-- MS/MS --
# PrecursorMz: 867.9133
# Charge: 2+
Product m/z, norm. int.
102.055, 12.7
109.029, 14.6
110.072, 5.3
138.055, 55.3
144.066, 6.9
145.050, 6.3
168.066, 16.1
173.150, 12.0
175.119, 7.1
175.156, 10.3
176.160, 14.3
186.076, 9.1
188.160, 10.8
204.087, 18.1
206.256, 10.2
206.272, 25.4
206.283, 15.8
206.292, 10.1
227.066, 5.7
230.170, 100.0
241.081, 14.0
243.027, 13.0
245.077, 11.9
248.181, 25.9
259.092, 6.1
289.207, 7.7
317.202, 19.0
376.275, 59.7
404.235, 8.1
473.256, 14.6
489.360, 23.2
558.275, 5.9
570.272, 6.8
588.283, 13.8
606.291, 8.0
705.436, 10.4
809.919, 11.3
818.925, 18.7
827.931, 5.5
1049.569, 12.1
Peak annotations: 102.06 (imm(E)) | 230.17 (whole tag) | 289.21 (a1) | 317.20 (b1) | 376.28 (y1) | 404.24 (b2) | 473.26 (b3-98) | 489.36 (y2) | 588.28 (b4-98) | 705.44 (y4) | 818.93 (p-98(2+)) | 1049.57 (y7)
Interpretation: [TMT6plex]-SSS[Phospho]DTNESEIK[TMT6plex]
Assignment confidence: 80%
Could also be: [TMT6plex]-SSSDT[Phospho]NESEIK[TMT6plex] (15%)
From protein: Ribonucleoside-diphosphate reductase subunit M2 B (RRM2B, Q7LG56); Species: Homo sapiens; Observed mass: 1733.812 Da

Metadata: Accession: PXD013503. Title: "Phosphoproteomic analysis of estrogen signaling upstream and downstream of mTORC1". The sample derives from Homo sapiens. Recorded for this sample: strain: MCF-7; material: cells; mixed conditions: estrogen; estrogen plus rapamycin. The experiment used Q Exactive as its mass spectrometer.